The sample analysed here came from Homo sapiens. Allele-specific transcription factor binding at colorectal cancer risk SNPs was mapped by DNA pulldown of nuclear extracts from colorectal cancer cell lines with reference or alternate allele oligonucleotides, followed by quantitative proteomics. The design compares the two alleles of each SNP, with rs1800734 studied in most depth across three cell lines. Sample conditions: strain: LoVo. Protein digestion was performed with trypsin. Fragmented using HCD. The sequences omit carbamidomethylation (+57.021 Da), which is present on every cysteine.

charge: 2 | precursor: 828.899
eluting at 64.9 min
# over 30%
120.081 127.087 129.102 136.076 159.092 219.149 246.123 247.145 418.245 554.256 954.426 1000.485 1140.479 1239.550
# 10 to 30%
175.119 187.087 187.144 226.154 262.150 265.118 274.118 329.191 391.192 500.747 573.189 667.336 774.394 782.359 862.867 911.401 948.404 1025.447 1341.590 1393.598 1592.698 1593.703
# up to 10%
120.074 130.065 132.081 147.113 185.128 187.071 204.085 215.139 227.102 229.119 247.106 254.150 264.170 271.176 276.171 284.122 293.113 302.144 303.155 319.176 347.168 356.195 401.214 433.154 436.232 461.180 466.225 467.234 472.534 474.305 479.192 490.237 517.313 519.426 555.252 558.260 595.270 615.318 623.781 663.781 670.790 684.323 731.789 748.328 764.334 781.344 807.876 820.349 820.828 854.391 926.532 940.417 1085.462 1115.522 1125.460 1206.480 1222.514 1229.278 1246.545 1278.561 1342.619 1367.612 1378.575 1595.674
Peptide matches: {"(carb)-VFKVDNEDIYESR": "99%"}
Elemental formula: C72H109N19O26
Explained intensity: 37%
Organism: Homo sapiens
Assignments: y1+ +R 175.119 | y2+ +S 262.150 | y3+ +E 391.192 | y4+ +Y 554.256 | y5+ +I 667.336 | y6+ +D 782.359 | y7+ +E 911.401 | y8+ +N 1025.447 | y9+ +D 1140.479 | y10+ +V 1239.550 | y11++ +K 684.323 | b3+ +(carb)-VFK 418.245 | b4+ +V 517.313 | y10-NH3+ 1222.514 | b3-NH3+ 401.214 | b5-NH3+ 615.318 | immonium F 120.081 | immonium Y 136.076